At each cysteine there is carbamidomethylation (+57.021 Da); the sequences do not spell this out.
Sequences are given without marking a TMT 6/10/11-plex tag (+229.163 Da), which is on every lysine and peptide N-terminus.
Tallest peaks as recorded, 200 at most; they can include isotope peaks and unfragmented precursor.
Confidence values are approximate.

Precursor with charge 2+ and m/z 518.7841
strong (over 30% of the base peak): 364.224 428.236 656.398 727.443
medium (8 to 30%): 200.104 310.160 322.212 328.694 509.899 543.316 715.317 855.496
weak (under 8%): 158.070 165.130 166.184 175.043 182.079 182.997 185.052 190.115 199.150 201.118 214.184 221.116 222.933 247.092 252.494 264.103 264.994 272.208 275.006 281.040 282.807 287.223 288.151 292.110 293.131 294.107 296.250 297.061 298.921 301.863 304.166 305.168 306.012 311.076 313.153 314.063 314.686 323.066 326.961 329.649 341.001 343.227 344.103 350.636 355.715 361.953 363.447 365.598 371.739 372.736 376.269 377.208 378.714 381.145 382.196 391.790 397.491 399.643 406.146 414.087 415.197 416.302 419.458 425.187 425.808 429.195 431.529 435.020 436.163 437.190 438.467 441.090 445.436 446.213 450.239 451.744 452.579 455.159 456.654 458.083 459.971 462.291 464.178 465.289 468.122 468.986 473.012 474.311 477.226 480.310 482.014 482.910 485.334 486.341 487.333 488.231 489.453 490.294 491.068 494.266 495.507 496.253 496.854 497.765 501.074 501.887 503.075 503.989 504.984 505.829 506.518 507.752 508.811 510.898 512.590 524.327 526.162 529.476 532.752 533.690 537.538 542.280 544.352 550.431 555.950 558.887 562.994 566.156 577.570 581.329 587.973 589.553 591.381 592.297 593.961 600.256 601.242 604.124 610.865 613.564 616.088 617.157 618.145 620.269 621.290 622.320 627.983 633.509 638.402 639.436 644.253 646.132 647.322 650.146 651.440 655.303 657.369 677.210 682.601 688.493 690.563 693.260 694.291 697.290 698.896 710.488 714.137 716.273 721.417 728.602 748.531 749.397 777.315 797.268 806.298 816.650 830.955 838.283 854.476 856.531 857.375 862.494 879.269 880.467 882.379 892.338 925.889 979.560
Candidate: NAQLAQY
Estimated probability: 99%
Explained intensity: 28% | Backbone bonds with an ion: 5 of 6 | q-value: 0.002 | Termini: one end was not made by the enzyme | Stretches of unproven order: N1-A2
Explained peaks: 182.079: y1; 494.266: y4; 622.320: y5; 543.316: b3; 656.398: b4; 727.443: b5; 855.496: b6

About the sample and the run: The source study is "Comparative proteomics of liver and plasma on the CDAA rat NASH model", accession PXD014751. Organism of origin: Rattus norvegicus. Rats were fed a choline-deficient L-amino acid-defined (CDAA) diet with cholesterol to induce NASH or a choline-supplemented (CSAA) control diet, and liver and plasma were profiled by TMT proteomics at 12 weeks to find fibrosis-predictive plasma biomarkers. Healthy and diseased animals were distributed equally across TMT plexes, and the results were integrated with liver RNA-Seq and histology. Recorded for this sample: strain: Han Wistar (RjHan:WI); time: 12 weeks on diet; diet: CDAA and CSAA animals mixed in one TMT plex. Enzymatic digestion was performed using trypsin. Fragment spectra were generated by CID and measured on Orbitrap Fusion Lumos.